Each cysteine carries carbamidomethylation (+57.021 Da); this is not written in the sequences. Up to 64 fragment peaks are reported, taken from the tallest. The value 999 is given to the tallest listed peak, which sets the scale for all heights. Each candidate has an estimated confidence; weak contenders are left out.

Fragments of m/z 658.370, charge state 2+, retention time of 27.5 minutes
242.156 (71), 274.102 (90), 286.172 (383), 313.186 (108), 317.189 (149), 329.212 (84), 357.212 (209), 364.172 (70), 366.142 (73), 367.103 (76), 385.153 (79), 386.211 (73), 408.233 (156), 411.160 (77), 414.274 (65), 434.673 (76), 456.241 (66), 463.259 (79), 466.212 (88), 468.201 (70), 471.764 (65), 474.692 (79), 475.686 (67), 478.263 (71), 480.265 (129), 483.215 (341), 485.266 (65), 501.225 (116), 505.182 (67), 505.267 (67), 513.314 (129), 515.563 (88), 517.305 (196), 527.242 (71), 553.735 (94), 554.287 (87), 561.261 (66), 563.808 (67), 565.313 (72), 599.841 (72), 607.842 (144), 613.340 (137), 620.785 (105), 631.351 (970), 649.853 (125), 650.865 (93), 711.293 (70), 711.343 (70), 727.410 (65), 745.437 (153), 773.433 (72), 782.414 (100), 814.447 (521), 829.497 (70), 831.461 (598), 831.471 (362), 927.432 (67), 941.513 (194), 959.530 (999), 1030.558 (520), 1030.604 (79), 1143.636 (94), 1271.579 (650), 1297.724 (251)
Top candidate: TALAQSINTVAAR
Match confidence: 0.99
Modifications: none; Backbone bonds with an ion: 8 of 12; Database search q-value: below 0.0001; Taxon: Caulobacter vibrioides; Specificity: one end was not made by the enzyme
Fragment matches:
y3+: 317.189
y5+: 517.305
y6+: 631.351
y8+: 831.471
y9+: 959.530
y9++: 480.265
y10+: 1030.558
y11+: 1143.636
y12++: 607.842
b3+: 286.172
b4+: 357.212
b5+: 485.266
y6-H2O+: 613.340
y7-NH3+: 727.410
y8-NH3+: 814.447
y9-H2O+: 941.513
y11-NH3++: 563.808
b6-H2O+: 554.287
b8-NH3+: 782.414
precursor-NH3++: 649.853
int LAQ: 313.186

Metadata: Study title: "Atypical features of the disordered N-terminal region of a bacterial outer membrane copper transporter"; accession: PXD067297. Sample species: Caulobacter vibrioides NA1000. Experimental condition: strain: NA1000; medium: PYE. Digestion of the proteins employed trypsin. Instrument = timsTOF Pro.